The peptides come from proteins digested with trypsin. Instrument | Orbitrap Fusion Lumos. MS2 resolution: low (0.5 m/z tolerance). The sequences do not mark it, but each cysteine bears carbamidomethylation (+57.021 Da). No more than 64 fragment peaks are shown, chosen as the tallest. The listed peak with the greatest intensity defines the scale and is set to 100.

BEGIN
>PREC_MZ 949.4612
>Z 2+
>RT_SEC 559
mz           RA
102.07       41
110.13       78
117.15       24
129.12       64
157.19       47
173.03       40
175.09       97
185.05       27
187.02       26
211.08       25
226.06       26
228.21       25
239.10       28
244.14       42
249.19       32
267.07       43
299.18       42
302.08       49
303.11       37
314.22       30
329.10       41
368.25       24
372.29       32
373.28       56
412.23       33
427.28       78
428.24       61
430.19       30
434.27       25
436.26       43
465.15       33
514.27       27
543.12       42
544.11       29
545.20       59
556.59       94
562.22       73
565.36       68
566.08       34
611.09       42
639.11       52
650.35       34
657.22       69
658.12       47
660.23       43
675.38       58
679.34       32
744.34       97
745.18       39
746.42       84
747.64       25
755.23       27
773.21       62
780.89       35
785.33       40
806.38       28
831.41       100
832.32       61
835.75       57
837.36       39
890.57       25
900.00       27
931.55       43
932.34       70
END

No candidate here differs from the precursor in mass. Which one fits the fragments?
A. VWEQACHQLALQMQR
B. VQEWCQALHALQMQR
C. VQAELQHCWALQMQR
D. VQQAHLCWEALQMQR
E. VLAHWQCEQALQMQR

(C)
Matched fragment ions of the b and y series: 9 for A, 11 for B, 14 for C, 12 for D and 7 for E.

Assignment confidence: high
Peak labels: y(1) (175.09) | y(6) (746.42) | imm H (110.13) | y(4) (562.22) | y(7) (932.34) | y(5) (675.38) | b(3) (299.18) | y(10)^2 (679.34) | b(7) (806.38) | y(14)^2 (900.00) | b(2) (228.21) | b(2)-NH3 (211.08) | y(3) (434.27)